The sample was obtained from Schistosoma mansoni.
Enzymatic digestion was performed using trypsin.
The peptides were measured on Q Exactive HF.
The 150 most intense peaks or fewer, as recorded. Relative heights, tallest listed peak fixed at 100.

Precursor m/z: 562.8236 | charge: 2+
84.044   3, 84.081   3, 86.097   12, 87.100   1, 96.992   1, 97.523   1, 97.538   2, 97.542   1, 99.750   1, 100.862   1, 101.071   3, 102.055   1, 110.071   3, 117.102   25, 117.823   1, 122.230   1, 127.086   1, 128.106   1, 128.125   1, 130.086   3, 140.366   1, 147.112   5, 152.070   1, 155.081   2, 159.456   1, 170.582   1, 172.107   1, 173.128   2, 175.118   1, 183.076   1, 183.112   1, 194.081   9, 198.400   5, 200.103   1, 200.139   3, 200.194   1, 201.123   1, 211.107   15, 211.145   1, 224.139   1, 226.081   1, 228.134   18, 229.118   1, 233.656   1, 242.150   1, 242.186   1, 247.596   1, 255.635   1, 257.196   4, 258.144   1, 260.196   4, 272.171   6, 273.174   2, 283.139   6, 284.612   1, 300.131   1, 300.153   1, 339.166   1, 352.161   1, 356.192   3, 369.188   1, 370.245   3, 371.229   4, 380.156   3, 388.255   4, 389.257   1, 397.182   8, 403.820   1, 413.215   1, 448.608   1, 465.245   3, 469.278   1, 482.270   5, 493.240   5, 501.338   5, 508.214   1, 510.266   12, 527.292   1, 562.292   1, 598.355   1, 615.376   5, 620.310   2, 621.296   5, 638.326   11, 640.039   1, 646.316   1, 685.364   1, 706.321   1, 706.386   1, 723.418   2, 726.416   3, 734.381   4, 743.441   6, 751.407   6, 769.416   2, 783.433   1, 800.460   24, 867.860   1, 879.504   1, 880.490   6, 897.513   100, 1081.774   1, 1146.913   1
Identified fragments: y8 at 897.513 | y7 at 800.460 | b2 at 228.134 | b2-NH3 at 211.107 | Imm-L/I at 86.097 | b5 at 510.266 | internal-PGQNIQ at 638.326 | internal-PGQN at 397.182 | y6 at 743.441 | y8-NH3 at 880.490 | internal-QPG at 283.139 | b5-NH3 at 493.240 | y5 at 615.376 | a5 at 482.270 | y4 at 501.338 | y1 at 147.112 | y2 at 260.196 | y3 at 388.255 | y3-NH3 at 371.229 | a2 at 200.139 | internal-QNI at 356.192 | Imm-Q at 101.071 | y6-NH3 at 726.416 | Imm-K-NH3 at 84.081 | Imm-Q-NH3 at 84.044 | y3-H2O at 370.245 | y1-NH3 at 130.086 | internal-PG at 155.081 | y7-NH3 at 783.433 | internal-IQ at 242.150 | internal-GQNI at 413.215 | y5-NH3 at 598.355 | internal-GQN at 300.131 | internal-NIQL at 469.278 | internal-PG-CO at 127.086 | y2-H2O at 242.186 | y3 13C at 389.257 | Imm-L/I 13C at 87.100
Proposed sequence: VQPGQNIQLK
Match probability: 99%
Runners-up: none found
Modified residues: none | Theoretical neutral mass: 1123.6350 Da | Precursor error: -2.1 ppm | Share of listed intensity explained: 70% | Backbone bonds with an ion: 8 of 9 | Order not fixed by the main ion series: V1-Q2